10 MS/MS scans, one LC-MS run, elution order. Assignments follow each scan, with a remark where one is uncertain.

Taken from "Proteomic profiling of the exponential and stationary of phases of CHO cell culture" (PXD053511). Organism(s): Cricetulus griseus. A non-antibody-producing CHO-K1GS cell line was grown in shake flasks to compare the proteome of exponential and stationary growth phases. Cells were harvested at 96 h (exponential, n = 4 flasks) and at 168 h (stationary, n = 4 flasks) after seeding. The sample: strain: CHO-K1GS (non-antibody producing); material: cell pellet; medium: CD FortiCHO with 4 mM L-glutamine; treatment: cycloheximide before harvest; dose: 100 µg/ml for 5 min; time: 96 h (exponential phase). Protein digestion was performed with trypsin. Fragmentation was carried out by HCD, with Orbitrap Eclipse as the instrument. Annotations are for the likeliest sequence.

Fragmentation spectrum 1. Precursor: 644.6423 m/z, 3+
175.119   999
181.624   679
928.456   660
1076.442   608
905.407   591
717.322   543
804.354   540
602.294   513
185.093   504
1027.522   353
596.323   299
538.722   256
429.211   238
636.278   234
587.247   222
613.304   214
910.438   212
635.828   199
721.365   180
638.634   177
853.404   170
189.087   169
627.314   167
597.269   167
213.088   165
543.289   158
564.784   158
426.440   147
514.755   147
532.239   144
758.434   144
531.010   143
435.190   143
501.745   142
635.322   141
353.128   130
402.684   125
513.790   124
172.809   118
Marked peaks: 175.119 is y1, 602.294 is y6, 717.322 is y7, 804.354 is y8, 402.684 is y8 2+, 905.407 is y9, 429.211 is b9 2+, 928.456 is b10, 1027.522 is b11, 564.784 is b12 2+, 910.438 is b10-H2O, 638.634 is p-H2O 3+, 185.093 is internal SP, 189.087 is internal TS
Peptide call: KGTENGVNGAVTSN(deam)GADSPR - 0.90
Theoretical neutral mass: 1930.8981 Da
Observed mass: 1930.905 Da

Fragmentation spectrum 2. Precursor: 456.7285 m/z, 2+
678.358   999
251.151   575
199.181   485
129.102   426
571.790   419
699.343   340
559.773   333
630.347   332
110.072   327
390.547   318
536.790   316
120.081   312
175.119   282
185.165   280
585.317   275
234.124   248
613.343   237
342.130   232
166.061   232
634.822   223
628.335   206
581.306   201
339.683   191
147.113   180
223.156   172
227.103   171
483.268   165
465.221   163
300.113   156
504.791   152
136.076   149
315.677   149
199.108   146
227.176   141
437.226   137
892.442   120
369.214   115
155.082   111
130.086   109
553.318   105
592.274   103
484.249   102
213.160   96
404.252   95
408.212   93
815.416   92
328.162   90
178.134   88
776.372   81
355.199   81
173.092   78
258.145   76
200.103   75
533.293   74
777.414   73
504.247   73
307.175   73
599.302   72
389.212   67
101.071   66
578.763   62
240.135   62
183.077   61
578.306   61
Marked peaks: none
Peptide call: no peptide assigned
Observed mass: 911.442 Da

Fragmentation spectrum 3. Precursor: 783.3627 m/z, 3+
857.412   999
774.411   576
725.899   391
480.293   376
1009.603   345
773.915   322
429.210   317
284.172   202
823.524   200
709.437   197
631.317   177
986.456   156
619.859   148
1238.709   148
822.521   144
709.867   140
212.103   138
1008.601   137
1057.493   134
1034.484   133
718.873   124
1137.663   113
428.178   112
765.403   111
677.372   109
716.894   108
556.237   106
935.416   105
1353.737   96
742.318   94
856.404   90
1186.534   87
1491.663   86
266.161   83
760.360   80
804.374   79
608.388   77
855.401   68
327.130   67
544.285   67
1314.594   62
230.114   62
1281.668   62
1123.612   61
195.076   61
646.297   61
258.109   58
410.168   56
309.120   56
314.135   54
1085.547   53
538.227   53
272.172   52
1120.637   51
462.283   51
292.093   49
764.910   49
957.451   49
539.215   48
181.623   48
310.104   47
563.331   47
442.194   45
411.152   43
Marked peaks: 272.172 is y2, 544.285 is y5, 631.317 is y6, 760.360 is y7, 857.412 is y8, 429.210 is y8 2+, 986.456 is y9, 1057.493 is y10, 1186.534 is y11, 1314.594 is y12, 804.374 is b7, 935.416 is b8, 1034.484 is b9, 646.297 is b11 2+, 1491.663 is b13, 314.135 is internal PES
Peptide call: SEKETTQMVQEAEPESGSQPR - 0.99
Theoretical neutral mass: 2347.0598 Da
Observed mass: 2347.066 Da

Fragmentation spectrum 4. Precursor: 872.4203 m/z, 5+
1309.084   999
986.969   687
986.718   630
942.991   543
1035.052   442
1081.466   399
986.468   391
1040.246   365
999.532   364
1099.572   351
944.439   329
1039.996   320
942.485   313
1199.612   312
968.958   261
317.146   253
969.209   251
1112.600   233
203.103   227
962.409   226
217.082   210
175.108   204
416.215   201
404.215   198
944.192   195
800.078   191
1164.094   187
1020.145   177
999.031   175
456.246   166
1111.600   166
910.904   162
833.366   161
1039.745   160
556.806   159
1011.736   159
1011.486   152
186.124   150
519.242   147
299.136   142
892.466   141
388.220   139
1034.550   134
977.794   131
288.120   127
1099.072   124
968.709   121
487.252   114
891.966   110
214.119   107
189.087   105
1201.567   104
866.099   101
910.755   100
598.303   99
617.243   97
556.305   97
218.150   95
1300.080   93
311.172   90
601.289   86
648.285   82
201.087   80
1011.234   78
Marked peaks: 218.150 is y2, 404.215 is y4, 519.242 is y5, 648.285 is y6, 833.366 is y8, 962.409 is y9, 910.904 is y16 2+, 1081.466 is y19 2+, 1309.084 is y23 2+, 910.755 is y24 3+, 944.439 is y25 3+, 1020.145 is y28 3+, 203.103 is b2, 317.146 is b3, 416.215 is b4, 487.252 is b5, 1201.567 is b11, 601.289 is b11 2+, 1099.072 is b21 2+, 1300.080 is y23-H2O 2+, 299.136 is b3-H2O, 175.108 is a2, 388.220 is a4, 456.246 is internal PETK
Peptide call: TTNVAVEENKDVGAVTIPETKPEDVKEEC(cam)NVENAEN(deam)GEAK - 0.90
Theoretical neutral mass: 4357.0391 Da
Protein match: High-mobility group nucleosome binding domain 5 (Hmgn5, G3I1P6)
Taxon: Cricetulus griseus
Observed mass: 4357.065 Da

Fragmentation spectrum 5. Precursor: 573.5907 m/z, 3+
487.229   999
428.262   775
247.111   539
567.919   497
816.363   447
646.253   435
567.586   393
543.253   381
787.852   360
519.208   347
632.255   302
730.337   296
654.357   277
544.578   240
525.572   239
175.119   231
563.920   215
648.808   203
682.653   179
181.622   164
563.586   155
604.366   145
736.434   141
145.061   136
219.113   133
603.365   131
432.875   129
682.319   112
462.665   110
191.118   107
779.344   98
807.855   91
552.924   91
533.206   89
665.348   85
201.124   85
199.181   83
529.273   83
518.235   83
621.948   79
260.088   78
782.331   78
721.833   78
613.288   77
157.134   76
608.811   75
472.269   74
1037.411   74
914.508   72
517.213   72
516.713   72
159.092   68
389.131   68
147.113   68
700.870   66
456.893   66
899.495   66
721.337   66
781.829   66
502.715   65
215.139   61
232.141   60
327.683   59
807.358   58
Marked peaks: none
Peptide call: no peptide assigned
Observed mass: 1717.750 Da

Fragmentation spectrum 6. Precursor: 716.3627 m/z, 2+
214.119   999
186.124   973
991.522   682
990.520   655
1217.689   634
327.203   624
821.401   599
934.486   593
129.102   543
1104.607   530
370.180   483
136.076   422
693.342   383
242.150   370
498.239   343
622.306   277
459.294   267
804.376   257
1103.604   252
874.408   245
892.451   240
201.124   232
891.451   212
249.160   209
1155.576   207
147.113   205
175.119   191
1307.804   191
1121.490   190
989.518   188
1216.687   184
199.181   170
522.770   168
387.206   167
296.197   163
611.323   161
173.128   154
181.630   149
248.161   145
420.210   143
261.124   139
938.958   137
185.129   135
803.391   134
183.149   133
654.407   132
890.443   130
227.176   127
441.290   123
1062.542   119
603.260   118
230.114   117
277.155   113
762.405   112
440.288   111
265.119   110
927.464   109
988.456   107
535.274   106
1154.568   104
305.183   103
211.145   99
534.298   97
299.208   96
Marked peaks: 147.113 is y1, 248.161 is y2, 535.274 is y5, 622.306 is y6, 693.342 is y7, 821.401 is y8, 934.486 is y9, 1062.542 is y10, 370.180 is b3, 498.239 is b4, 611.323 is b5, 129.102 is y1-H2O, 803.391 is y8-H2O, 804.376 is y8-NH3, 522.770 is y10-H2O 2+
Peptide call: C(pyrocam)LLQIQASTGETK - 0.70
Observed mass: 1430.711 Da

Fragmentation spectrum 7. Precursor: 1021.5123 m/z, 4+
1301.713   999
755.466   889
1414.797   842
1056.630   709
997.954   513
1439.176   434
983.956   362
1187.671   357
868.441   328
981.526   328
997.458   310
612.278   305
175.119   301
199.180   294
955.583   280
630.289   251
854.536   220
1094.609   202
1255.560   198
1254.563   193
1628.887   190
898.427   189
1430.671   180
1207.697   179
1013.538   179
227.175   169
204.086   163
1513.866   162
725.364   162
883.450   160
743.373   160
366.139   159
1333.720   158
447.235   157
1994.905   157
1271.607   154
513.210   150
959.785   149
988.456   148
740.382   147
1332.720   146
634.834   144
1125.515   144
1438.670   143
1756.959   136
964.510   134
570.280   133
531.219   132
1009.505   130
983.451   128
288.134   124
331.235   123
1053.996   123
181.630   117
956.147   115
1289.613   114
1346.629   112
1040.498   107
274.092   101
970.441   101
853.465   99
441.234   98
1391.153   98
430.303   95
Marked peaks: 447.235 is y3, 1125.515 is y8, 1254.563 is y9, 997.458 is y16 2+, 1053.996 is y17 2+, 1346.629 is y23 2+, 1438.670 is y25 2+, 227.175 is b2, 853.465 is b8, 1094.609 is b10, 1207.697 is b11, 988.456 is y16-H2O 2+, 199.180 is a2, 997.954 is y16 2+ iso1, 1255.560 is y9 iso1, 1439.176 is y25 2+ iso1
Peptide call: IIPTLEEGLQLPSPTATSQLPLES(fo)DAVEC(cam)LNYQHYK - 0.30
Observed mass: 4082.020 Da

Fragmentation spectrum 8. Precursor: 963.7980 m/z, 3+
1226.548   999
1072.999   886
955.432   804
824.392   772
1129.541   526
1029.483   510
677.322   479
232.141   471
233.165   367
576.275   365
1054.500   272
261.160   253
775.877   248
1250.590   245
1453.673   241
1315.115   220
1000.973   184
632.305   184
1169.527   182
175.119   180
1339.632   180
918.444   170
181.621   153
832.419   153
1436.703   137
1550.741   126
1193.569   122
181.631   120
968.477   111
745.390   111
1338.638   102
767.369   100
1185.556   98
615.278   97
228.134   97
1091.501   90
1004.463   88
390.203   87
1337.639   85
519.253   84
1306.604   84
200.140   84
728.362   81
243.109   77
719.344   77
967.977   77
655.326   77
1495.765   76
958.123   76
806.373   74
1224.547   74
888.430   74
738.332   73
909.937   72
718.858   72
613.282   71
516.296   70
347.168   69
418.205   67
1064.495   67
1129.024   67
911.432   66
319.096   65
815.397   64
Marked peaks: 175.119 is y1, 232.141 is y2, 347.168 is y3, 418.205 is y4, 519.253 is y5, 576.275 is y6, 677.322 is y7, 824.392 is y8, 955.432 is y9, 1054.500 is y10, 1169.527 is y11, 1226.548 is y12, 1339.632 is y13, 1453.673 is y14, 1000.973 is y19 2+, 1029.483 is y20 2+, 1072.999 is y21 2+, 1129.541 is y22 2+, 1193.569 is y23 2+, 1250.590 is y24 2+, 1315.115 is y25 2+, 261.160 is b2, 390.203 is b3, 632.305 is b5, 745.390 is b6, 832.419 is b7, 1224.547 is b11, 1337.639 is b12, 1436.703 is b13, 1550.741 is b14, 806.373 is y8-H2O, 1064.495 is y21-NH3 2+, 1306.604 is y25-NH3 2+, 615.278 is b5-NH3, 728.362 is b6-NH3, 815.397 is b7-NH3, 968.477 is b9-H2O, 233.165 is a2, 958.123 is p-NH3 3+, 200.140 is internal NI-CO, 228.134 is internal NI, 243.109 is internal NQ, 1338.638 is b12 iso1
Peptide call: LFENQLSGPESLVNIGDVMFTGTADGR with a sodium ion in place of a proton (+21.982 Da); the site is not settled - 0.90
Protein match: Adipocyte plasma membrane-associated protein (Apmap, G3H6Z8)
Taxon: Cricetulus griseus
Observed mass: 2888.372 Da

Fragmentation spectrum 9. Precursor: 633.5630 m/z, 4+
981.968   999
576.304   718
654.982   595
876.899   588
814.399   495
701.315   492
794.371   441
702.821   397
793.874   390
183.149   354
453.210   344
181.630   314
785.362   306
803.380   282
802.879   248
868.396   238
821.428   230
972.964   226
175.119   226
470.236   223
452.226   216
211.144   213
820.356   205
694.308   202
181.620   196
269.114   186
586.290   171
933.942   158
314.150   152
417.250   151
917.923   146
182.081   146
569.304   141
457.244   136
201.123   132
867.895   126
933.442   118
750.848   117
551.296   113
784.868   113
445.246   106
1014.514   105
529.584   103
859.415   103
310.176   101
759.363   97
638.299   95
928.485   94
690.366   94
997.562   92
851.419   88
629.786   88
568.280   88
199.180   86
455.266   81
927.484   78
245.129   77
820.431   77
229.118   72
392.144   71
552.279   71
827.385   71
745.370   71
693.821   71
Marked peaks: 310.176 is y2, 457.244 is y3, 586.290 is y4, 701.315 is y5, 814.399 is y6, 927.484 is y7, 1014.514 is y8, 820.356 is y13 2+, 876.899 is y14 2+, 933.442 is y15 2+, 981.968 is y16 2+, 470.236 is b5, 569.304 is b6, 568.280 is y4-H2O, 867.895 is y14-H2O 2+, 972.964 is y16-H2O 2+, 452.226 is b5-H2O, 453.210 is b5-NH3, 551.296 is b6-H2O, 552.279 is b6-NH3, 392.144 is internal DEF, 868.396 is y14-H2O 2+ iso1, 933.942 is y15 2+ iso1
Peptide call: QGLNGVPILSEEELSLLDEFYK + a calcium ion in place of two protons (+37.947 Da) (site open) - 0.90
Observed mass: 2530.223 Da

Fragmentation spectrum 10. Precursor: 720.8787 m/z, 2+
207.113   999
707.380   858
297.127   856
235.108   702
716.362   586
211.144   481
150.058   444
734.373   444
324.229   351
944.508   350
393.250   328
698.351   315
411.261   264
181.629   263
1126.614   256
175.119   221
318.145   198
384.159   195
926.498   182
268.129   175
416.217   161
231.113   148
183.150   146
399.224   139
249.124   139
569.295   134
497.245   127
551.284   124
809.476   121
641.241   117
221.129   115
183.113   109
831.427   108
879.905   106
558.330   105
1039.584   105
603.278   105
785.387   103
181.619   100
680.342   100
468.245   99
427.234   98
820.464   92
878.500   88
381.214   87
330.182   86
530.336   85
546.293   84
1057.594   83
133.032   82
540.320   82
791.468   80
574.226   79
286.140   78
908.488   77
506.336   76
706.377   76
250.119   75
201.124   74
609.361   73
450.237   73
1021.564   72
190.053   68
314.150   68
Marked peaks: 150.058 is y1, 297.127 is y2, 384.159 is y3, 497.245 is y4, 707.380 is y6, 820.464 is y7, 249.124 is b2, 734.373 is b7, 831.427 is b8, 944.508 is b9, 1057.594 is b10, 231.113 is b2-H2O, 318.145 is b3-H2O, 603.278 is b6-H2O, 716.362 is b7-H2O, 926.498 is b9-H2O, 1039.584 is b10-H2O, 1126.614 is b11-H2O, 221.129 is a2, 706.377 is a7, 183.113 is internal IS-H2O, 183.150 is internal LP-CO, 201.124 is internal IS, 207.113 is internal SF-CO, 211.144 is internal LP, 235.108 is internal SF, 268.129 is internal TSP-H2O, 286.140 is internal TSP, 324.229 is internal LPL, 399.224 is internal PSTL, 411.261 is internal PLIS, 558.330 is internal PLISF, 609.361 is internal PSTLPL
Peptide call: FTSPSTLPLISFM - 0.99
Theoretical neutral mass: 1439.7370 Da
Observed mass: 1439.743 Da